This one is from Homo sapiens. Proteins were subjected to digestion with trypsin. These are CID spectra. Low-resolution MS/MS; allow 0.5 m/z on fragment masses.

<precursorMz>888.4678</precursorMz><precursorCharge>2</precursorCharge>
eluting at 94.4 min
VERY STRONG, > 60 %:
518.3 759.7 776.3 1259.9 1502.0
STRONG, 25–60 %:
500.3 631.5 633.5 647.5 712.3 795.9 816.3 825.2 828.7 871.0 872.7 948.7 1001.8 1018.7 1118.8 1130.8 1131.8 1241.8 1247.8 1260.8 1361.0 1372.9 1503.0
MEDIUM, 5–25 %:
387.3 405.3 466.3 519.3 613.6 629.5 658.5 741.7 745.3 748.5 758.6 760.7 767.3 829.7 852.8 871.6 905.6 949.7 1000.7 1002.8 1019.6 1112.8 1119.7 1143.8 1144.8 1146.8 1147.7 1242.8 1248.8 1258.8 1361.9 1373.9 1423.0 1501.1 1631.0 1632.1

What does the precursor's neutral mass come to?
It comes to 1774.921 Da, via (m/z − 1.00728) × 2.

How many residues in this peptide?
Peptide length = 15 residues.

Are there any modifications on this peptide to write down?
The answer is yes: acetylation on K7.

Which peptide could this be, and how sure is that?
SVTKLEK[Acetyl]SIDDLEEK
Certainty: 90%
Other contenders: n/a

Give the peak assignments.
y(3)-H2O at 387.3; y(3) at 405.3; y(4) at 518.3; y(4) isotope at 519.3; y(5) at 633.5; b(6) at 658.5; y(12)++ at 745.3; y(6) at 748.5; b(7) at 828.7; b(7) isotope at 829.7; y(8) at 948.7; y(8) isotope at 949.7; y(9) at 1118.8; y(9) isotope at 1119.7; b(10) at 1143.8; b(10) isotope at 1144.8; y(10) at 1247.8; y(10) isotope at 1248.8; b(11) at 1258.8; y(11) at 1361.0; y(11) isotope at 1361.9; b(13) at 1501.1

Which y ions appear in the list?
y3, y4, y5, y6, y8, y9, y10, y11 and y12.